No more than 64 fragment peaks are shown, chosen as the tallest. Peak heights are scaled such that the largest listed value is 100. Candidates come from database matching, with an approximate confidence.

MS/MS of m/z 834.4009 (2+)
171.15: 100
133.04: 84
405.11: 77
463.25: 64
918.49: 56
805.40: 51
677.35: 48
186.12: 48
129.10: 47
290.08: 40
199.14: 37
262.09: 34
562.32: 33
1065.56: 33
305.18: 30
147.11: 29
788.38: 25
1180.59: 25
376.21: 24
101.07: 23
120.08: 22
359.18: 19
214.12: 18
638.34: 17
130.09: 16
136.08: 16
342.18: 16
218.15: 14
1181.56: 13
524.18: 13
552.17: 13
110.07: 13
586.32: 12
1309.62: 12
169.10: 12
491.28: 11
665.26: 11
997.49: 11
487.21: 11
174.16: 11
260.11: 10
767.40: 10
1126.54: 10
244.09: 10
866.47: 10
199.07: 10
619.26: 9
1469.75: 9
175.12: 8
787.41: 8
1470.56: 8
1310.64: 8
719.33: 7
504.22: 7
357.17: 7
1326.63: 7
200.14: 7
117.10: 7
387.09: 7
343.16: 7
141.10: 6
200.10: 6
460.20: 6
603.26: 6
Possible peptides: {"VVC[+57.0215]EDFLQDVSASAK": "99%"}
Modified residues: carbamidomethylation on C3 | Elemental formula: C71H114N18O26S | Calculated monoisotopic mass: 1666.7872 Da | Mass error: +0.0 ppm | Matched intensity: 70% | Cleavages seen: 12 of 14 | From protein: Poly [ADP-ribose] polymerase 1 (Parp1, P27008) | Position in protein: 454-468 | Neutral mass: 1666.787 Da
Assigned peaks:
101.07 → imm(Q)
120.08 → imm(F)
129.10 → y1-H2O
130.09 → y1-NH3
133.04 → imm(C(cam))
147.11 → y1
171.15 → a2
199.14 → b2
218.15 → y2
244.09 → QD internal
260.11 → VC[+57.0215] internal
262.09 → C[+57.0215]E-CO internal
290.08 → C[+57.0215]E internal
305.18 → y3
343.16 → QDV internal
357.17 → LQD internal
359.18 → b3
387.09 → C[+57.0215]ED-H2O internal
405.11 → C[+57.0215]ED internal
463.25 → y5
552.17 → C[+57.0215]EDF internal
562.32 → y6
677.35 → y7
788.38 → y8-NH3
805.40 → y8
918.49 → y9
1065.56 → y10
1180.59 → y11
1309.62 → y12

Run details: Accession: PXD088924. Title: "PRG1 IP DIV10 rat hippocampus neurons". Sample origin: Rattus norvegicus. The sample: material: primary hippocampal neurons, immunoprecipitate; time: 10 days in vitro. Cleavage enzyme: trypsin. Measurements were performed with Q Exactive HF-X as the instrument. Multiply charged fragments may be listed at their singly charged m/z, since the data were charge-deconvoluted.